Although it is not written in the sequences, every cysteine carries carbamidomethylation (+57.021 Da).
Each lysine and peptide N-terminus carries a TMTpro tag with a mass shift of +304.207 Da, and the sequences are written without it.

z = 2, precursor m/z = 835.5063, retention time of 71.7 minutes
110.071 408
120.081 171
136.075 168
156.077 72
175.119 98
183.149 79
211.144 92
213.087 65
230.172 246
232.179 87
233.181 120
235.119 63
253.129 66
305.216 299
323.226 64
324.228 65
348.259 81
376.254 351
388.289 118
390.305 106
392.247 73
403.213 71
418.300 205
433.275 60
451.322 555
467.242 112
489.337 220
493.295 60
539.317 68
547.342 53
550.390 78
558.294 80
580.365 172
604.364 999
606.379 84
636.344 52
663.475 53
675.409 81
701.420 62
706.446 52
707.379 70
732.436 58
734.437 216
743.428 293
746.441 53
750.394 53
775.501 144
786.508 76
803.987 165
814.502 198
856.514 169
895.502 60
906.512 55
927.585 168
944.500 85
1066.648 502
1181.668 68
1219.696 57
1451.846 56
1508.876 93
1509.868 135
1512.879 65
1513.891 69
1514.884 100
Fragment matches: y1 = 451.322 | y2 = 580.365 | y3 = 743.428 | y4 = 856.514 | y6 = 1066.648 | y7 = 1181.668 | b1 = 376.254 | b2 = 489.337 | b3 = 604.364 | b4 = 701.420 | b5 = 814.502 | b6 = 927.585 | b8 = 1219.696 | a1 = 348.259 | a5 = 786.508 | internal-PL-CO = 183.149 | internal-PL = 211.144 | internal-DP = 213.087 | internal-PLL = 324.228 | Y immonium = 136.075 | intact tag = 305.216
What it could be:
* ALDPLLYEK, 0.99
Mods: only the fixed ones; Molecular formula: C66[13C]14H130N12[15N]4O21; Calculated monoisotopic mass: 1668.9948 Da; Matched intensity: 53%; Bonds covered: 8 of 8; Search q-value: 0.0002

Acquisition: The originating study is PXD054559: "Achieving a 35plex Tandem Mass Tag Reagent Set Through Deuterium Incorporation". The sample was sourced from Homo sapiens. The sample: material: cells. Digested with trypsin. Fragmentation mode: HCD.